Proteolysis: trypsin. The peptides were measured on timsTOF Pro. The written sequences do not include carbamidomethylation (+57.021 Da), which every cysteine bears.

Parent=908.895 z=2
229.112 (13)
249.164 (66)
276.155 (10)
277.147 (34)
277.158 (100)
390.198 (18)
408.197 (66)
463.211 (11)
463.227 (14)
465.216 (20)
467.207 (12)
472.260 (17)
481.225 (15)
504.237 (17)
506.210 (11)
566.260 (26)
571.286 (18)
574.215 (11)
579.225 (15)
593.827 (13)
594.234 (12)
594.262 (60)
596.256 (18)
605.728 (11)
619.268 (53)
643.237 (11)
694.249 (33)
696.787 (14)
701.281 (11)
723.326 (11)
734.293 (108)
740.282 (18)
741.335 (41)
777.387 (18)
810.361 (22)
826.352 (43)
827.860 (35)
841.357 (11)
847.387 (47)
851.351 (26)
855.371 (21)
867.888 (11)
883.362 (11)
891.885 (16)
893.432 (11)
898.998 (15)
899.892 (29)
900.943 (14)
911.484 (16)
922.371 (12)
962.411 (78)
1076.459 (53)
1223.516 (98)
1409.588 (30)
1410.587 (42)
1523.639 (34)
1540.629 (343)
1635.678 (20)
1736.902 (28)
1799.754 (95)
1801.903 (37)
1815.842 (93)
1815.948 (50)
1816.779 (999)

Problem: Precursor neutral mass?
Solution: Using (m/z − 1.00728) × 2, the mass is 1815.775 Da.

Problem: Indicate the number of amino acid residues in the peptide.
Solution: 15 residues in total.

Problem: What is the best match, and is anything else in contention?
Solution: YIMGEFNDLDDNNEK
ID confidence: 0.99

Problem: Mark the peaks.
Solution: 276.16 = y2 +EK; 390.20 = y3 +N; 504.24 = y4 +N; 619.27 = y5 +D; 734.29 = y6 +D; 847.39 = y7 +L; 962.41 = y8 +D; 1076.46 = y9 +N; 1223.52 = y10 +F; 1409.59 = y12 +GE; 1540.63 = y13 +M; 277.16 = b2 +YI; 408.20 = b3 +M; 465.22 = b4 +G; 594.26 = b5 +E; 741.34 = b6 +F; 855.37 = b7 +N; 696.79 = y12-NH3(2+); 1635.68 = y14-H2O; 723.33 = b6-H2O; 1523.64 = b13-H2O; 249.16 = a2; 899.89 = precursor-H2O(2+); 1816.78 = precursor; 1410.59 = y12+i

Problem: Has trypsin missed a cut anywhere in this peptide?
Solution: Zero missed sites.